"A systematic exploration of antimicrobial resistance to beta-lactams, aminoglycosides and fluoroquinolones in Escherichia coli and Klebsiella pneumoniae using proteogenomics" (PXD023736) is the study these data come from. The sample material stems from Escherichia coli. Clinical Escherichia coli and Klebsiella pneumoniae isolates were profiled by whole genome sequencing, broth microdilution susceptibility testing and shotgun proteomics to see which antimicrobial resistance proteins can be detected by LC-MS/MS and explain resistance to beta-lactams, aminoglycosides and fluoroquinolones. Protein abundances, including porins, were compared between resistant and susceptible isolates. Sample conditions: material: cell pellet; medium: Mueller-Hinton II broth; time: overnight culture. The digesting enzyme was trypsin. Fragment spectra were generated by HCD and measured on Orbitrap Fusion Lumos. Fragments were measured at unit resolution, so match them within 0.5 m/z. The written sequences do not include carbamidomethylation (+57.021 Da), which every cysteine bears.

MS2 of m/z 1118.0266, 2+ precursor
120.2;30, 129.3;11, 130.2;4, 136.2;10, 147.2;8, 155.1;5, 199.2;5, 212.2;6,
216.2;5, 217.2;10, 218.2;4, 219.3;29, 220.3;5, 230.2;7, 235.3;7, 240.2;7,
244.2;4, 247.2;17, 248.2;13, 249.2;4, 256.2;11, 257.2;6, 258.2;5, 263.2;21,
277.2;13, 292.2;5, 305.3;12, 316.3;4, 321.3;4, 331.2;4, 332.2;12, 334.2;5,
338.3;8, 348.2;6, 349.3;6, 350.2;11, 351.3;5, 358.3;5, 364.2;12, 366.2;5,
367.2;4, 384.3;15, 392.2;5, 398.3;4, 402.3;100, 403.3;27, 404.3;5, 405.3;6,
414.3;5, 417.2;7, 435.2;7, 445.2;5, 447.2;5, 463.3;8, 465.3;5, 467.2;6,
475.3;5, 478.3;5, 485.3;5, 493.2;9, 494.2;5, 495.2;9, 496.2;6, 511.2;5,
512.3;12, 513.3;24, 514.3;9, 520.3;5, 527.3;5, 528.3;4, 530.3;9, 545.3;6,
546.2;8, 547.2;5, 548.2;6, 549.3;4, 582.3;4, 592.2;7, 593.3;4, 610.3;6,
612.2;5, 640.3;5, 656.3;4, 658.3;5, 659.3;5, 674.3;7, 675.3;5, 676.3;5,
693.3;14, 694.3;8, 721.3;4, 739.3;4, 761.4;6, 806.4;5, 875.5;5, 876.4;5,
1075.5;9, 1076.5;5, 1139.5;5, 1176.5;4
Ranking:
- FVTDFEQQTGM[Oxidation]EIYQPGTK	90%
Mods: oxidation on M11
Cleavages seen: 12 of 18
Protein: NAD-dependent dihydropyrimidine dehydrogenase subunit PreT (preT, Q8X645)
Stretches of unproven order: F1-V2, Q7-T9, G10-I13
Fragment annotation: y4 402.3; a2 219.3; y4 isotope 403.3; y5-NH3 513.3; b2 247.2; y4-H2O 384.3; y6 693.3; y2 248.2; y5-H2O 512.3; y3 305.3; Imm-Y 136.2; y5-NH3 isotope 514.3; y5 530.3; b4 463.3; y6 isotope 694.3; y1 147.2; a4 435.2; b5-H2O 592.2; b5 610.3; b3 348.2; b4-H2O 445.2; y10 1139.5; b6-H2O 721.3; a5 582.3; b6 739.3